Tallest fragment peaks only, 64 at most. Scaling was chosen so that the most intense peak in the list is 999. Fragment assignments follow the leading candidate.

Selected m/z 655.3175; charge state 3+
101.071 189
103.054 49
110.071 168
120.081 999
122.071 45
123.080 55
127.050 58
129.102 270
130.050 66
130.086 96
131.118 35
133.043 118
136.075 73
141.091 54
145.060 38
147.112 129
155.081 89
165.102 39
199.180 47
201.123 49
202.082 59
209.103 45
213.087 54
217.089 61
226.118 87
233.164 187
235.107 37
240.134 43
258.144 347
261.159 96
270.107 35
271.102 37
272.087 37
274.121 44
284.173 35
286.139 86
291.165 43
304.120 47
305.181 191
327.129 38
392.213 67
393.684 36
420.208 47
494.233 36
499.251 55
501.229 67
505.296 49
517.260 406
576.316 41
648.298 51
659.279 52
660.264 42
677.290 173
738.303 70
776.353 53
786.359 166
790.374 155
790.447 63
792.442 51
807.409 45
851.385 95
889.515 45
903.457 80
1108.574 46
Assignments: 120.081 [imm. F], 517.260 [y5], 258.144 [a2], 129.102 [y1-H2O], 305.181 [y3], 101.071 [imm. Q], 677.290 [y6], 786.359 [b6], 790.374 [y7], 147.112 [y1], 133.043 [imm. C(cam)], 130.086 [y1-NH3], 286.139 [b2], 903.457 [y8], 501.229 [internal KQED], 499.251 [y5-H2O], 213.087 [internal PD], 659.279 [y6-H2O], 420.208 [y4], 274.121 [internal LC[Carbamidomethyl]], 660.264 [y6-NH3], 145.060 [a1], 393.684 [b6++], 270.107 [internal PDG]
Peptide: [Carbamidomethyl]-DLKQEDFQLLC[Carbamidomethyl]PDGTK
How sure: leaning, 70%

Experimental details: The sample comes from Rattus norvegicus. Sample details: method: nanoLC-MS/MS, data-dependent acquisition, label-free. Enzymatic digestion was performed using trypsin.